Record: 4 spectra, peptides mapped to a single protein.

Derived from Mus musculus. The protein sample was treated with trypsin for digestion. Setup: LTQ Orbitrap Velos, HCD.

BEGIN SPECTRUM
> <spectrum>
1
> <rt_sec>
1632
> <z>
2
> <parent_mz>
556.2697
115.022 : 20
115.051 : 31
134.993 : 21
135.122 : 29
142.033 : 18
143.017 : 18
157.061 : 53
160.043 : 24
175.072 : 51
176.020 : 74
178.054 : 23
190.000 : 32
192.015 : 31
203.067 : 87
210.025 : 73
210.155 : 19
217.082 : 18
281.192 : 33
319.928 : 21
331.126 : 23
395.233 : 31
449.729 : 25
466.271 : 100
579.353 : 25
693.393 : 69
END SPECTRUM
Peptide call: SDSENLANAGK[Label:13C(6)]
Confidence in the match: confident, 99%
Could also be: none found
Fragment assignments: 466.271 is y5, 203.067 is b2, 693.393 is y7, 175.072 is a2, 281.192 is y3, 395.233 is y4, 135.122 is y1-18, 579.353 is y6, 331.126 is internal SEN, 210.155 is y2, 217.082 is internal SE

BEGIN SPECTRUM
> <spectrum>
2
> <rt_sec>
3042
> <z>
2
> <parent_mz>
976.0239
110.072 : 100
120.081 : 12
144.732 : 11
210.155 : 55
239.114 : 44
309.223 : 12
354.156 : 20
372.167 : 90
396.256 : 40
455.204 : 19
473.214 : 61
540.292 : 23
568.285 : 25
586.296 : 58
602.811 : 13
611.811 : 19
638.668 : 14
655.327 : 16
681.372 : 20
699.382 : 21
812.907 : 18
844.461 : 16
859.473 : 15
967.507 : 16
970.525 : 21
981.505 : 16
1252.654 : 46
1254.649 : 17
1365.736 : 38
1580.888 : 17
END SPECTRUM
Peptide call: YAHTLITAVHDSFVSVGK[Label:13C(6)]
Confidence in the match: confident, 99%
Could also be: none found
Fragment assignments: 110.072 is H immonium, 372.167 is b3, 473.214 is b4, 586.296 is b5, 210.155 is y2, 1252.654 is y12, 239.114 is internal HT, 396.256 is y4, 1365.736 is y13, 568.285 is b5-18, 699.382 is b6, 970.525 is b9, 681.372 is b6-18, 354.156 is b3-18, 611.811 is b11^2+, 455.204 is b4-18, 812.907 is b15-18^2+, 981.505 is y9, 844.461 is y8, 655.327 is b12^2+, 967.507 is parent-17^2+, 602.811 is b11-18^2+, 309.223 is y3, 120.081 is F immonium

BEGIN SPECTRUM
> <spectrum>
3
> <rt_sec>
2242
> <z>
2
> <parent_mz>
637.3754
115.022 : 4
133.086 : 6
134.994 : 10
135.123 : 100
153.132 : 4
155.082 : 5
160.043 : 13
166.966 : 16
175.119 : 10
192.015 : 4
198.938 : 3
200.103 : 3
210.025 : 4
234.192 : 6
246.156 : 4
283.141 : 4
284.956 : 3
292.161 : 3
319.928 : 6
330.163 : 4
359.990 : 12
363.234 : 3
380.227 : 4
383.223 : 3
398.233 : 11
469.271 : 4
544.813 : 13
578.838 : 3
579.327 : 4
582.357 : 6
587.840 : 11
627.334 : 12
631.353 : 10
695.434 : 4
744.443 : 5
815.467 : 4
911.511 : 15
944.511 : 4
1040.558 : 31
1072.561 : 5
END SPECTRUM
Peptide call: VK[Label:13C(6)]ETDILASASK[Label:13C(6)]
Confidence in the match: confident, 99%
Could also be: none found
Fragment assignments: 135.123 is y1-18, 1040.558 is y10, 911.511 is y9, 587.840 is y11^2+, 398.233 is y4, 582.357 is y6, 234.192 is b2, 469.271 is y5, 695.434 is y7, 579.327 is y11-17^2+, 153.132 is y1, 380.227 is y4-18, 363.234 is b3, 578.838 is y11-18^2+

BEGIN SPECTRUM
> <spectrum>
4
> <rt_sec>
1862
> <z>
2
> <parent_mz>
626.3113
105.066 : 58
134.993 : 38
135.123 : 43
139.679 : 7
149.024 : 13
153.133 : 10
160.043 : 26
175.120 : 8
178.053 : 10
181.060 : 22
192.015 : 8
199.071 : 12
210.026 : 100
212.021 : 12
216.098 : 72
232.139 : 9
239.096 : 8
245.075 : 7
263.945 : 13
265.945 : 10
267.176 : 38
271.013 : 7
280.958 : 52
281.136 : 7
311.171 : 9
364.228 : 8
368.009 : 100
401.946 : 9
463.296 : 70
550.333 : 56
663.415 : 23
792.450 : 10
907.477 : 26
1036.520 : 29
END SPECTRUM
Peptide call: SQEDEISPVNK[Label:13C(6)]
Confidence in the match: confident, 99%
Could also be: none found
Fragment assignments: 216.098 is b2, 463.296 is y4, 550.333 is y5, 135.123 is y1-18, 267.176 is y2, 1036.520 is y9, 907.477 is y8, 663.415 is y6, 199.071 is b2-17, 153.133 is y1, 792.450 is y7, 311.171 is internal PVN

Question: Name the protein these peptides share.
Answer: Telomere-associated protein RIF1 (Rif1, Q6PR54).